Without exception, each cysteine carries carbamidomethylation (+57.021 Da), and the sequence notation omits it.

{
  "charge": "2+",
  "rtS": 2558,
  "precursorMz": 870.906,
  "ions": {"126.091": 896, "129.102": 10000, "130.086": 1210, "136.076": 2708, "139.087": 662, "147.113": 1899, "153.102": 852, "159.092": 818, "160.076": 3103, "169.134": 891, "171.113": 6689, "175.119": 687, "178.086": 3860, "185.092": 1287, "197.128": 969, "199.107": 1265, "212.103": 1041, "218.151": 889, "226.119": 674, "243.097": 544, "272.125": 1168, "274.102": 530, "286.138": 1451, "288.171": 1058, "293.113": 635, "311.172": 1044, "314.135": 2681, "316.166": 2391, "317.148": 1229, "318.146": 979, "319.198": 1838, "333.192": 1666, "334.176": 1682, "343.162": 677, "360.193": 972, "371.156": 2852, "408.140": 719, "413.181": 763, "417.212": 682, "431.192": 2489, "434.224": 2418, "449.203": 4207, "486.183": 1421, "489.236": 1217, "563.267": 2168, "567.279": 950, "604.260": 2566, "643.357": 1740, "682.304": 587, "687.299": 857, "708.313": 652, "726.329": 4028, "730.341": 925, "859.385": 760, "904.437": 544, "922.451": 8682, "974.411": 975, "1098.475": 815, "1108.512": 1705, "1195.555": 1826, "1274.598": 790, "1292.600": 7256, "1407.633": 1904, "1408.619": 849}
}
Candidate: [+42.0106]-YKDPSGEPVYEDTAK
ID confidence: 85%
Monoisotopic mass: 1739.7890 Da | Matched intensity: 68% | Source protein: Cytoplasmic filament protein A (cfpA, Q73PF7) | Location: 454-468 | Taxon: Treponema denticola | Neutral mass: 1739.797 Da | Order not shown by the fragments: Y1-K2, G6-E7, P8-V9
Annotation:
- 129.102: y1-H2O+
- 130.086: y1-NH3+
- 136.076: Imm-Y
- 147.113: y1+
- 169.134: internal-PV-CO
- 178.086: a1+
- 185.092: internal-PS
- 197.128: internal-PV
- 218.151: y2+
- 274.102: internal-SGE
- 293.113: internal-YE
- 316.166: b2-H2O+
- 317.148: b2-NH3+
- 319.198: y3+
- 334.176: b2+
- 360.193: internal-PVY
- 371.156: internal-PSGE
- 408.140: internal-YED
- 431.192: b3-H2O+
- 434.224: y4+
- 449.203: b3+
- 489.236: internal-EPVY
- 563.267: y5+
- 567.279: internal-PSGEPV
- 604.260: internal-PVYED
- 708.313: y6-H2O+
- 726.329: y6+
- 904.437: y8-H2O+
- 922.451: y8+
- 1108.512: y10+
- 1195.555: y11+
- 1274.598: y12-H2O+
- 1292.600: y12+
- 1407.633: y13+

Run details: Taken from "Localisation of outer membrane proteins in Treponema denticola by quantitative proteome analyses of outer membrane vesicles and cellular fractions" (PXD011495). The material is from Treponema denticola ATCC 35405. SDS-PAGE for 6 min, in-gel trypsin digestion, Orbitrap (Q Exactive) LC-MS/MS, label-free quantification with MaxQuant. Conditions of this sample: strain: ATCC 35405. Digested with trypsin. Instrument used: Q Exactive.